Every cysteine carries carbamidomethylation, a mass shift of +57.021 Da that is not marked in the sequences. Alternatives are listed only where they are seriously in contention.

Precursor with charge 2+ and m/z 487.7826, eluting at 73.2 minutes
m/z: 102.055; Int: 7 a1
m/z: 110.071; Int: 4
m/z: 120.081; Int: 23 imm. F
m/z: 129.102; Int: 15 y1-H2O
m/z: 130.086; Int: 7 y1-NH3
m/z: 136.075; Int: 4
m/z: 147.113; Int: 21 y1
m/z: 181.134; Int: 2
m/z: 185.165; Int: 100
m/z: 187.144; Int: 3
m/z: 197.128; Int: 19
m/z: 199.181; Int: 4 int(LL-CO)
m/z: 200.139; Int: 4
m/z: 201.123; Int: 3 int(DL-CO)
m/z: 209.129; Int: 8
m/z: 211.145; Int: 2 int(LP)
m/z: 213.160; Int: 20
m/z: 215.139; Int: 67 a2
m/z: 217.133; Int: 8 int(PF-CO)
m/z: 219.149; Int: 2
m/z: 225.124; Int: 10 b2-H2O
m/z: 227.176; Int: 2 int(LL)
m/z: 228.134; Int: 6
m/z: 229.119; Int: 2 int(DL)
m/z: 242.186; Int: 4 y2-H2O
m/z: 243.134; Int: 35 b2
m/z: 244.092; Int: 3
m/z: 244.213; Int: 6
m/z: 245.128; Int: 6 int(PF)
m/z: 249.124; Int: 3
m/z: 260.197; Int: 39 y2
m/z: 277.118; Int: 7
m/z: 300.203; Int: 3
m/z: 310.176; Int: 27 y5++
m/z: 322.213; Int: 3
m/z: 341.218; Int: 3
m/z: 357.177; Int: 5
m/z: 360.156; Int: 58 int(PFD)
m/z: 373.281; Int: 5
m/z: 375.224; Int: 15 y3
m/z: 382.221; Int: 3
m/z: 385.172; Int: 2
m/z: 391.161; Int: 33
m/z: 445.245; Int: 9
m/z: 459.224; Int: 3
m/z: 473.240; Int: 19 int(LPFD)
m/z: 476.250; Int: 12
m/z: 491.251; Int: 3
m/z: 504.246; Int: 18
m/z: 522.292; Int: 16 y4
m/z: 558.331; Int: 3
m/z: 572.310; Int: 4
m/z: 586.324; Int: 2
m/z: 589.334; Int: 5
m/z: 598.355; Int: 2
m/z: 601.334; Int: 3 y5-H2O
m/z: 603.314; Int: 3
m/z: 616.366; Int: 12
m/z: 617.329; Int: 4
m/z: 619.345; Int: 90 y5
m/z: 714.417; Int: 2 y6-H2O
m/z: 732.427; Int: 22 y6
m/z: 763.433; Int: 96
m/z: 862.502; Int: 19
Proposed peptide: ELLPFDLK
Assignment confidence: 0.99
Competing matches: none found
Mods: none
Explained intensity: 53%
Backbone bonds with an ion: 6 of 7
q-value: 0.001
Protein: Tyrosine kinase, putative (EHI_138750, C4M4I1)
Position in protein: 892-899

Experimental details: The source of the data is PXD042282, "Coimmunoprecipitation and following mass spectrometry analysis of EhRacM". Taxonomy: Entamoeba histolytica HM-1:IMSS. Recorded for this sample: strain: HM-1:IMSS; material: trophozoites; genotype: empty vector (pEhEx-HA mock); treatment: DSP crosslinking; medium: BIS medium; extract: anti-HA co-immunoprecipitation eluate. Proteins were subjected to digestion with trypsin. Measurements were performed with Orbitrap Fusion Lumos as the instrument.